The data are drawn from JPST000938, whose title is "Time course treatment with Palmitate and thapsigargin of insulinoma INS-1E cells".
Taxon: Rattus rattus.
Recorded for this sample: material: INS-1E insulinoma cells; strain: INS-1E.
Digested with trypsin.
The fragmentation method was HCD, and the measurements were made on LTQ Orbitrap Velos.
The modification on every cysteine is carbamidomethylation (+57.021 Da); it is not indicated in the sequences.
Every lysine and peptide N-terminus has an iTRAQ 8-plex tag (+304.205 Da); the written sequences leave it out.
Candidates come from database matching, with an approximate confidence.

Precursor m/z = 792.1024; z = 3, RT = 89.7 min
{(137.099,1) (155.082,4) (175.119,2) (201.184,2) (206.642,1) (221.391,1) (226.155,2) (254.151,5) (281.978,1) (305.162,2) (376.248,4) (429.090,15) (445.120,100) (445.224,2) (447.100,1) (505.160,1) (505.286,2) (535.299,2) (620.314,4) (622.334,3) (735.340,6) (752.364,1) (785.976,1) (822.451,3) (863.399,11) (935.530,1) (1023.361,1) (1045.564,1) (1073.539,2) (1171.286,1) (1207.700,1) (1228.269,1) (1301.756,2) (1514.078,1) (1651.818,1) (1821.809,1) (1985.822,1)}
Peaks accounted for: 175.119 y1, 535.299 y5, 622.334 y6, 822.451 y8, 935.530 y9, 1301.756 y13, 376.248 b1, 505.286 b2, 620.314 b3, 735.340 b4, 863.399 b5, 1073.539 b7, 305.162 y2-NH3, 254.151 int(PGV)
Ranking:
* AEDDQPLPGVLLSLSGGVFR	99%
Chemical formula: C99[13C]7H172N27[15N]O33; Mass error: +0.3 ppm; Matched intensity: 25%; Bonds covered: 11 of 19; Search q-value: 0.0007; Protein match: Nodal modulator 1 (Nomo1, D3ZSA9); Position in protein: 876-895; Neutral mass: 2373.285 Da